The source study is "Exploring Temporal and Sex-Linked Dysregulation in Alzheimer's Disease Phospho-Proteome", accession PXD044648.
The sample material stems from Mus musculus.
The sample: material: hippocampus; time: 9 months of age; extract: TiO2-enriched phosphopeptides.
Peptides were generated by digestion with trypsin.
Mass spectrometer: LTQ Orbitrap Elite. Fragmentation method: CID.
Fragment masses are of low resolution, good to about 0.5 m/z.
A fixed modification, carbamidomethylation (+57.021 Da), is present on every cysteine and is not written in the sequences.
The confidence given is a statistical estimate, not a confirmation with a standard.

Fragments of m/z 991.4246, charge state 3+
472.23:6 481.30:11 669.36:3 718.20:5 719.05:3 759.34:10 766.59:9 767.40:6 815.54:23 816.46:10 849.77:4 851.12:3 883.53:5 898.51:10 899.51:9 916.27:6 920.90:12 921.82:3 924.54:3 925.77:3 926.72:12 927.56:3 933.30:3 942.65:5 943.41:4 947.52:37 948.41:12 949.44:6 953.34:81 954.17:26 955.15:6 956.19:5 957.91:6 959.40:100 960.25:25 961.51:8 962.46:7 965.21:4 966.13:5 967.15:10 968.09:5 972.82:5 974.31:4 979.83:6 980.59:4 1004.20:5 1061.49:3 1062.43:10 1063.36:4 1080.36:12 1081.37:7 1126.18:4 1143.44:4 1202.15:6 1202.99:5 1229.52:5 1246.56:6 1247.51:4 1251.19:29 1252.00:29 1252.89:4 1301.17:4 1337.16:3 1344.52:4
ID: SDVAVPLTLHGYSDPGSEES[Phospho]GADCSVSR
Chance of being right: 0.20
Lower-ranked matches: SDVAVPLTLHGYSDPGS[Phospho]EESGADCSVSR - 0.15; SDVAVPLTLHGYS[Phospho]DPGSEESGADCSVSR - 0.05; SDVAVPLTLHGYSDPGSEESGADCSVS[Phospho]R - 0.05
Measured neutral mass: 2971.252 Da
Fragment assignments (top candidate): b5 (472.23), y14 2+ (759.34), y18-H2O 2+ (961.51), b20 2+ (1061.49), y23-H3PO4 2+ (1202.15), y23 2+ (1251.19)